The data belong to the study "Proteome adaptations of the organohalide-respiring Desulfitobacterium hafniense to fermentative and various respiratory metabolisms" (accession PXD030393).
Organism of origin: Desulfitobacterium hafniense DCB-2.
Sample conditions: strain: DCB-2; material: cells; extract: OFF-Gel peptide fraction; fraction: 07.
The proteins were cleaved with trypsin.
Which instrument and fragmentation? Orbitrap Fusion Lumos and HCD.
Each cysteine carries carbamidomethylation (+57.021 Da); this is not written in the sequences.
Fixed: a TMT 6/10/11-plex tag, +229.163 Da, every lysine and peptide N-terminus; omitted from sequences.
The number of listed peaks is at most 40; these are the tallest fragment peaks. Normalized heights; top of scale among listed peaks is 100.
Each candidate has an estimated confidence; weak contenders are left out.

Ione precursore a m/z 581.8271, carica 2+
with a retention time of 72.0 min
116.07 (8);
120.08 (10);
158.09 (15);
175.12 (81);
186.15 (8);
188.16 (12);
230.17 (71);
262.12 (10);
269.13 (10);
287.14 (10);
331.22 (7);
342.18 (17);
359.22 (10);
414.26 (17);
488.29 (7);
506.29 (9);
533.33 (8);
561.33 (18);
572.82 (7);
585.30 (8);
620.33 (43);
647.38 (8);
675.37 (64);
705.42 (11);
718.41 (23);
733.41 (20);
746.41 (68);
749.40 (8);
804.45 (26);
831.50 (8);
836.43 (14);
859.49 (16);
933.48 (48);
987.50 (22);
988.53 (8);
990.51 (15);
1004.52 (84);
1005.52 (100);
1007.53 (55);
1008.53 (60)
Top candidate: EFNIAPSR
Certainty: fairly high
PTMs: only the fixed ones; Matched intensity: 32%; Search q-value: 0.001; Order not shown by the fragments: P6-S7
Annotated peaks:
mz,ion
120.08,F immonium
158.09,y1-NH3
175.12,y1
230.17,tag ion
331.22,a1
342.18,y3-NH3
359.22,b1
506.29,b2
572.82,precursor-H2O²⁺
620.33,b3
705.42,a4
733.41,b4
804.45,b5
988.53,b7
Likely also present: PSFNAIER [z=2] - b2 414.26, y4 488.29, b3 561.33, b4 675.37, b5 746.41, y6 749.40, y7 836.43, b6 859.49